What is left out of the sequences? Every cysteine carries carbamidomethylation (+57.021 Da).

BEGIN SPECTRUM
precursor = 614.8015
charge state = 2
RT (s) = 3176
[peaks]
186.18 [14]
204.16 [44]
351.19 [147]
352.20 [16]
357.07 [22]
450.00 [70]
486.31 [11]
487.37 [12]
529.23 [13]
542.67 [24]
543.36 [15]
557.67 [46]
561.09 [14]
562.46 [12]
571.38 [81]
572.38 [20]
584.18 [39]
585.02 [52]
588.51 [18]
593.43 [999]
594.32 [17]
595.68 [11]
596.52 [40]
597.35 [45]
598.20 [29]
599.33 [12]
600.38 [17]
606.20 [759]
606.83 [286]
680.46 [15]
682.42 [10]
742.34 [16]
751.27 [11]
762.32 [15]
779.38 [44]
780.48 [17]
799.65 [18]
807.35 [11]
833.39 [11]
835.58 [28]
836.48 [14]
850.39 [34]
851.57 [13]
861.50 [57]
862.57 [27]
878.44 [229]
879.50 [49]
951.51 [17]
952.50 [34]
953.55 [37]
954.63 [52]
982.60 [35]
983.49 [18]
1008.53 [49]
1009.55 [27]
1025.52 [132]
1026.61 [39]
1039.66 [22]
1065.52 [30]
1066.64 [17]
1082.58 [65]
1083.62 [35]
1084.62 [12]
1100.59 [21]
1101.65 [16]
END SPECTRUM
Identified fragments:
| m/z | ion |
|---|---|
| 204.16 | y2 |
| 351.19 | y3 |
| 352.20 | y3 iso1 |
| 450.00 | y7++ |
| 606.20 | prec-H2O++ |
| 779.38 | b6 |
| 780.48 | b6 iso1 |
| 850.39 | a7 |
| 861.50 | b7-NH3 |
| 862.57 | b7-NH3 iso1 |
| 878.44 | b7 |
| 879.50 | b7 iso1 |
| 1008.53 | b8-NH3 |
| 1025.52 | b8 |
| 1026.61 | b8 iso1 |
| 1065.52 | b9-NH3 |
| 1082.58 | b9 |
| 1083.62 | b9 iso1 |
Putative peptide: [Carbamyl]-TGEREYVFGK (prob. 0.90)
Formula: C54H81N15O18
Mass error: +0.0 ppm
Explained intensity: 44%
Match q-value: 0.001
Protein match: Iron-sulfur cluster carrier protein (salA, P50863)
Observed mass: 1227.588 Da
Residues the ladder does not order: T1-E3, R4-Y6

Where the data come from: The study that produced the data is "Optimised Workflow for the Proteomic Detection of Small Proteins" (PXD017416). The specimen is from Bacillus subtilis subsp. subtilis str. 168. Sample details: strain: 168 trp+; material: cells; extract: Lys-C digest; method: LTQ Orbitrap Elite, CID. Fragmented using CID. Fragment tolerance: 0.5 m/z.